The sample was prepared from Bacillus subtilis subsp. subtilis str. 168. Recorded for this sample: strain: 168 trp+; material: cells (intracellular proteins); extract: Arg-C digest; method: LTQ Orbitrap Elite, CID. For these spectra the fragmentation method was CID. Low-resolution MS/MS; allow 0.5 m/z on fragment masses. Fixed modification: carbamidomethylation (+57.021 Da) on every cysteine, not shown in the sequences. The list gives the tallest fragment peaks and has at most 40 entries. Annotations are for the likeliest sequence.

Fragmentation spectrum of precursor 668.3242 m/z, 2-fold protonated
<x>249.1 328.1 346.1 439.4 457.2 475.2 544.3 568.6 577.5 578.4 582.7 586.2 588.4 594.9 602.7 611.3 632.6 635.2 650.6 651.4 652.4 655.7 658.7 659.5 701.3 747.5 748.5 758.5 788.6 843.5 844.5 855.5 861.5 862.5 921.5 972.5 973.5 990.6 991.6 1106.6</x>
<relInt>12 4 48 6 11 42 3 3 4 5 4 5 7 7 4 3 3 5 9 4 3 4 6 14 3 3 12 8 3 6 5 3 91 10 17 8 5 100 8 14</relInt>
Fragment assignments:
* 249.1 = y2
* 346.1 = y3
* 475.2 = y4
* 588.4 = y5
* 758.5 = y7
* 921.5 = y8
* 1106.6 = y10
* 611.3 = y11 2+
* 578.4 = b5
* 635.2 = b6
* 748.5 = b7
* 861.5 = b8
* 990.6 = b9
* 328.1 = y3-H2O
* 457.2 = y4-H2O
* 843.5 = b8-H2O
* 972.5 = b9-H2O
* 659.5 = p-H2O 2+
* 862.5 = b8 iso1
* 991.6 = b9 iso1
ID: NDGKYGLIEPTE, 99%
Elemental formula: C58H90N14O22 | Theoretical neutral mass: 1334.6354 Da | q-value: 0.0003 | Source protein: Ribosome hibernation promotion factor (yvyD, P28368) | Residues: 178-189 | Taxon: Bacillus subtilis